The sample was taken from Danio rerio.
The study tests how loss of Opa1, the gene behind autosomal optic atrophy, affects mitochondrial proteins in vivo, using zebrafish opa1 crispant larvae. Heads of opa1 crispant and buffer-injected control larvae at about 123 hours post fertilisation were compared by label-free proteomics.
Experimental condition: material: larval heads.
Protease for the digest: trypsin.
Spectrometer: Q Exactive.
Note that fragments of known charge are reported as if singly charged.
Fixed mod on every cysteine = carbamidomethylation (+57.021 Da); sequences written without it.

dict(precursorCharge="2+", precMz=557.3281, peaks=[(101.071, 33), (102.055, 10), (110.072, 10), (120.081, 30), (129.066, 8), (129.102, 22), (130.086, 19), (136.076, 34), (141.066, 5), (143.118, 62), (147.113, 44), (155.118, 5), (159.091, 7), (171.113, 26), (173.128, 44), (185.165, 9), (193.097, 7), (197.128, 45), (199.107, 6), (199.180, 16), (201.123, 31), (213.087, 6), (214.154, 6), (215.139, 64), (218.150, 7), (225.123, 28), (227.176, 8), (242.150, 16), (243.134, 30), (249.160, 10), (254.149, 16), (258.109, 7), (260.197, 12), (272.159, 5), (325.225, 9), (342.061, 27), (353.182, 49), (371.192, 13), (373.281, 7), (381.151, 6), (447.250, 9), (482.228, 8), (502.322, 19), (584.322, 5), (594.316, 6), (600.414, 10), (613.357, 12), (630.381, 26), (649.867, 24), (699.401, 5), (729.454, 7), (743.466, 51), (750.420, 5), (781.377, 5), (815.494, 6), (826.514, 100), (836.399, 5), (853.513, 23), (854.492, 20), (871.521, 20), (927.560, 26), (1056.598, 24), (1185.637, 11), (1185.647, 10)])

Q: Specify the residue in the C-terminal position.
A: K = lysine.

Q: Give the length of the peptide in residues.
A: Number of residues: 9.

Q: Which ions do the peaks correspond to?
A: 215.139 a2, 743.466 y6, 353.182 b3-H2O, 147.113 y1, 101.071 imm Q, 243.134 b2, 225.123 b2-H2O, 630.381 y5, 853.513 y7-H2O, 129.102 y1-H2O, 854.492 y7-NH3, 871.521 y7, 130.086 y1-NH3, 502.322 y4, 371.192 b3, 260.197 y2, 613.357 y5-NH3, 102.055 a1, 373.281 y3

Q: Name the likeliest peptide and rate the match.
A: ELQLQELIK
Confidence in the match: near certain
Lower-ranked matches: none found